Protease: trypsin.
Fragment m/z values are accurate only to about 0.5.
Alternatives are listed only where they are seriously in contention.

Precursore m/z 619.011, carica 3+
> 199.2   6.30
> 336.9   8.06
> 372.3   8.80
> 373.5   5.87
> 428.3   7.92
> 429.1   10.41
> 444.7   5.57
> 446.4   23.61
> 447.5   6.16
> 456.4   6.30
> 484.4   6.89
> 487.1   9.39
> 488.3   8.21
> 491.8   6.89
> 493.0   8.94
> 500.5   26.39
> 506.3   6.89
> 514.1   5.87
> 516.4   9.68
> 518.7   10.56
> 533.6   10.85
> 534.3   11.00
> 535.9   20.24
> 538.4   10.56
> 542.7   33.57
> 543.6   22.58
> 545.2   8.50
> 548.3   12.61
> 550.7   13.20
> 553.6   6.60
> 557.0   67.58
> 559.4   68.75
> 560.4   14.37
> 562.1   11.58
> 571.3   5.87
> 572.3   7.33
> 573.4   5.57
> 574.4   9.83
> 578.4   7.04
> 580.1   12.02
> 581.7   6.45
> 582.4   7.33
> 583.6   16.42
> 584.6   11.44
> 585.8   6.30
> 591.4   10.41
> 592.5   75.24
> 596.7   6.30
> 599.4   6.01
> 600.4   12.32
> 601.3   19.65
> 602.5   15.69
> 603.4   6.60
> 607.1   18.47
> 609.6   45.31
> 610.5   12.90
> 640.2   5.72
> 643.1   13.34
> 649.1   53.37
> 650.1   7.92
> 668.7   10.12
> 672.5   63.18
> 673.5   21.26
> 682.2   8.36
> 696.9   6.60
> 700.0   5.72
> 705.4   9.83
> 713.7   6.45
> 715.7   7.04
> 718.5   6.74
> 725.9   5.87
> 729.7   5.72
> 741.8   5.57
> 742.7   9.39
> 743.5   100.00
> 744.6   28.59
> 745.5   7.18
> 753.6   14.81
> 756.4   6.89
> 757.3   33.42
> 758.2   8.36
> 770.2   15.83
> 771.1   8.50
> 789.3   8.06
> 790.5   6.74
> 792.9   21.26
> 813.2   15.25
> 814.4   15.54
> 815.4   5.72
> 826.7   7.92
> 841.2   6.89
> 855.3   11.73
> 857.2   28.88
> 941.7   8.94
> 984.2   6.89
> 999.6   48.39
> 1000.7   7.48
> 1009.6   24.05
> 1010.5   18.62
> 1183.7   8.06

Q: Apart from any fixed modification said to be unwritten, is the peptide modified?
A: None.

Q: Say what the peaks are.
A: 446.4 -> y4 | 559.4 -> y5 +I | 672.5 -> y6 +L | 336.9 -> y6++ | 743.5 -> y7 +A | 429.1 -> y8++ +I | 550.7 -> y10++ +KD | 857.2 -> y15++ | 756.4 -> b7 | 999.6 -> b9 +KD | 500.5 -> b9++ | 557.0 -> b10++ +I | 1183.7 -> b11 +A | 592.5 -> b11++ | 649.1 -> b12++ +L | 705.4 -> b13++ +I | 770.2 -> b14++ +E | 826.7 -> b15++ +L | 855.3 -> b16++ +G | 428.3 -> y4-H2O | 372.3 -> y7++ or a4 | 447.5 -> y4 M+1 | 560.4 -> y5 M+1 | 673.5 -> y6 M+1 | 744.6 -> y7 M+1 | 1000.7 -> b9 M+1

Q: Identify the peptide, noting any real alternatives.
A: AAEQLQDKDIALIELGK
Probability correct: 99%